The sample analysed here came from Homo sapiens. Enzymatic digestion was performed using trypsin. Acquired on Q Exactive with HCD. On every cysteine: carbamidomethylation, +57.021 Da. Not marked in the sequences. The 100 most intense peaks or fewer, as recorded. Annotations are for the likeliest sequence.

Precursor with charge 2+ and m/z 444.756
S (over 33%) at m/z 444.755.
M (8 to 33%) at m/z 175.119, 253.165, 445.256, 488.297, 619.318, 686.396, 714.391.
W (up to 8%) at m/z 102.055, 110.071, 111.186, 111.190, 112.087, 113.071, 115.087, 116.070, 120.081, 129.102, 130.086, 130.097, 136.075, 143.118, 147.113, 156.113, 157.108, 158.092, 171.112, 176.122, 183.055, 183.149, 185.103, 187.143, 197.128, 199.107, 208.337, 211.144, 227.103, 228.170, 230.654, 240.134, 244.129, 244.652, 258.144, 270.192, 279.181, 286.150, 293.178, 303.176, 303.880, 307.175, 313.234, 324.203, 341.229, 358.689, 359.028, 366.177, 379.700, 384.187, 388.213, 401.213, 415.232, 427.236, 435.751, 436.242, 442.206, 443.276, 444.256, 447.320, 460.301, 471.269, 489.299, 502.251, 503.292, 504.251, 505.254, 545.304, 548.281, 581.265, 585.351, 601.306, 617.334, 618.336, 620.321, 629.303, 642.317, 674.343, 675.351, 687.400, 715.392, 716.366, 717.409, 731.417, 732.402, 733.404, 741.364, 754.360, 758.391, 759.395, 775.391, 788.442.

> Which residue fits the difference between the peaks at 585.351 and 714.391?
Gap 129.040: glutamate (E), residue mass 129.043.

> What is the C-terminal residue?
R (arginine).

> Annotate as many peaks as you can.
ion	m/z
immonium E	102.06
immonium R-NH3	112.09
immonium F	120.08
y1-H2O	157.11
y1-NH3	158.09
y1	175.12
y1 M+1	176.12
int. PE-CO	199.11
int. PE	227.10
b4 2+	244.65
b2-NH3	253.17
b2	270.19
y2-H2O	286.15
b5 2+	293.18
a3	313.23
b3-NH3	324.20
b3	341.23
y6-NH3 2+	379.70
y3-NH3	384.19
y6 2+	388.21
y3	401.21
p-H2O 2+	435.75
p-NH3 2+	436.24
p 2+	444.76
p 2+ M+1	445.26
a4	460.30
b4-NH3	471.27
b4	488.30
b4 M+1	489.30
y4	548.28
b5	585.35
y5-H2O	601.31
y5	619.32
y5 M+1	620.32
a6	686.40
a6 M+1	687.40
b6	714.39
b6 M+1	715.39
y6-NH3	758.39
y6-NH3 M+1	759.40

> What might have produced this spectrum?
{"LRAFPER": 0.99}

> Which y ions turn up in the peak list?
y1, y3, y4, y5 and y6.

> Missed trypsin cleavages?
1 found, after R2.

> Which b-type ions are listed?
b2, b3, b4, b5 and b6.

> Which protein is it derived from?
NADH dehydrogenase [ubiquinone] 1 alpha subcomplex assembly factor 8 (NDUFAF8, A1L188), residues 15 to 21.